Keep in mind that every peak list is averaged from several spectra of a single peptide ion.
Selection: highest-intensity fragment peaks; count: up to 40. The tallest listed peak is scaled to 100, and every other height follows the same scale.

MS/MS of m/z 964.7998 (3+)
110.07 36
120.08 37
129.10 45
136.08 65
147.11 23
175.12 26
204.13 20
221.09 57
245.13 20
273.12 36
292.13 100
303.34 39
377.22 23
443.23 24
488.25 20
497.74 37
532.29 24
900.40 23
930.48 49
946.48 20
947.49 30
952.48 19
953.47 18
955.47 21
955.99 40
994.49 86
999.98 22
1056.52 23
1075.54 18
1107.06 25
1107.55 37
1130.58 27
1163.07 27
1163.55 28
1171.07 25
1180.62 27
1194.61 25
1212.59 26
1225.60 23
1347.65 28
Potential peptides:
  YGALM[Oxidation]QTISGVHYNFSLPM[Oxidation]AFWQAK | 90%
Chemical formula: C134H194N32O36S2
What each peak is: 147.11 y1 +K | 532.29 y4 +WQA | 994.49 y8 | 497.74 y8^2 | 1107.55 y9 +L | 1194.61 y10 +S | 999.98 y17^2 | 1056.52 y18^2 +I | 1107.06 y19^2 +T | 1171.07 y20^2 +Q | 221.09 b2 +YG | 292.13 b3 +A | 129.10 y1-H2O | 930.48 y8-CH4SO | 488.25 b5-CH4SO | 110.07 imm. H | 120.08 imm. F | 136.08 imm. Y

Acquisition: Source organism: Escherichia coli. Precursor fragmentation: HCD.